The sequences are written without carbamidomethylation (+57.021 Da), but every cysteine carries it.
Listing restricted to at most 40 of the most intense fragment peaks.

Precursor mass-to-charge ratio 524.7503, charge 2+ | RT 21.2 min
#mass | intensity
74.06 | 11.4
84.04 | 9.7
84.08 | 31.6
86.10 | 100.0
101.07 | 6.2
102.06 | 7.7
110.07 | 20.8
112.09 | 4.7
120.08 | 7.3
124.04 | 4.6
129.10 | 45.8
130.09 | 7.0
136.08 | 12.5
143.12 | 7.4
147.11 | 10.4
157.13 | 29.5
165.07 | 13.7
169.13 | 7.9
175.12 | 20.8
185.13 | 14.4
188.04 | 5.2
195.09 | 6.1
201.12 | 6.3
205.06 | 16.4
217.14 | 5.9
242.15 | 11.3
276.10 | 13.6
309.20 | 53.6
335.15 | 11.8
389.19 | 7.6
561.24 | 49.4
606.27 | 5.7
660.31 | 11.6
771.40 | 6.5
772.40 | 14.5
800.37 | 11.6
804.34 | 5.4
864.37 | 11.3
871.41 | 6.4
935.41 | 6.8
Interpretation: IAGM[Oxidation]VPECR (0.99)
Mods: oxidation on M4
Calculated monoisotopic mass: 1047.4841 Da
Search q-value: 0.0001
Order taken from the database: P6-E7
Assigned peaks:
imm L/I: 86.10
y4: 561.24
a2: 157.13
y1: 175.12
internal GM[Oxidation]: 205.06
b2: 185.13
internal AGM[Oxidation]: 276.10
y2: 335.15
y5: 660.31
y7-CH4SO: 800.37
b3: 242.15
y7: 864.37
imm E-H2O: 84.04
imm E: 102.06
b4: 389.19
y8: 935.41
y8-CH4SO: 871.41
imm R-NH3: 112.09

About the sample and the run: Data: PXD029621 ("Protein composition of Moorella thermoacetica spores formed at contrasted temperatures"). Species sampled: Moorella thermoacetica ATCC 39073. Sample details: strain: ATCC 39073; material: spores; treatment: sporulation at 55 °C; medium: meat liver agar; extract: total spore protein extract. The enzyme used for digestion was trypsin. Fragmentation: HCD; instrument: Exactive Plus.